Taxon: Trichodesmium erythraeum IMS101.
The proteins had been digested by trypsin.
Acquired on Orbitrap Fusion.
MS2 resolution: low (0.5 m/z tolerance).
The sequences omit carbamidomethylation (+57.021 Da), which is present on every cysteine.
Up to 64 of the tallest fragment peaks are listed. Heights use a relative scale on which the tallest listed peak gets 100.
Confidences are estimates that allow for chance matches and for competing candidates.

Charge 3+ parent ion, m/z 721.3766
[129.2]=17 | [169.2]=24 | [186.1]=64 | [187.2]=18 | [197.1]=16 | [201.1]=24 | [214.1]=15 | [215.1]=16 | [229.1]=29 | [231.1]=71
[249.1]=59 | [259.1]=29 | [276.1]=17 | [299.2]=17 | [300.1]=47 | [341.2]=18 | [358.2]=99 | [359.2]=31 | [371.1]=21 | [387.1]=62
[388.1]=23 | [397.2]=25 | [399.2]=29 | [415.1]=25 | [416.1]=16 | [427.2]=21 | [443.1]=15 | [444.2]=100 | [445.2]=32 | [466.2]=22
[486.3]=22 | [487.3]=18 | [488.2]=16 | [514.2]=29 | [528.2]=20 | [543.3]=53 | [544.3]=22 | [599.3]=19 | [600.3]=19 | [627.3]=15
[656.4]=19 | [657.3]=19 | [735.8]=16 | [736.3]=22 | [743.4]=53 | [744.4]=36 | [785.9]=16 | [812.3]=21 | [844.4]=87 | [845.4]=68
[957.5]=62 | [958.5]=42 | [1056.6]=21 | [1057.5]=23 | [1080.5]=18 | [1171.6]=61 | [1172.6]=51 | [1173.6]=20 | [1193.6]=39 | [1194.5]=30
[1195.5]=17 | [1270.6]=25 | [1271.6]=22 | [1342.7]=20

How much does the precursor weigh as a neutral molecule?
The neutral mass is 2161.108 Da, from (m/z − 1.00728) × 3.

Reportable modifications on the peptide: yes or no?
Modifications to report: none.

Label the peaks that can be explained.
a2 249.1 | b2-H2O 259.1 | y3-NH3 341.2 | y3 358.2 | y3 M+1 359.2 | b3-H2O 387.1 | b4-H2O 444.2 | b4-H2O M+1 445.2 | y4 486.3 | y5 543.3 | y5 M+1 544.3 | y6 656.4 | y14²⁺ 736.3 | y7 743.4 | y15²⁺ 785.9 | y8 844.4 | y9 957.5 | y9 M+1 958.5 | y10 1056.6 | y11 1171.6 | y11 M+1 1172.6 | y12 1270.6 | y12 M+1 1271.6

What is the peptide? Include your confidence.
EFQGMVEAVDVLTSLGKPNK (firm, 99%)

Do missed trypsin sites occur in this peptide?
No site was missed.

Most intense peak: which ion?
What appears at m/z 444.2 is b4-H2O, namely the first 4 residues (EFQG), charge 1+ after loss of water.

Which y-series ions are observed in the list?
y3, y4, y5, y6, y7, y8, y9, y10, y11, y12, y14 and y15.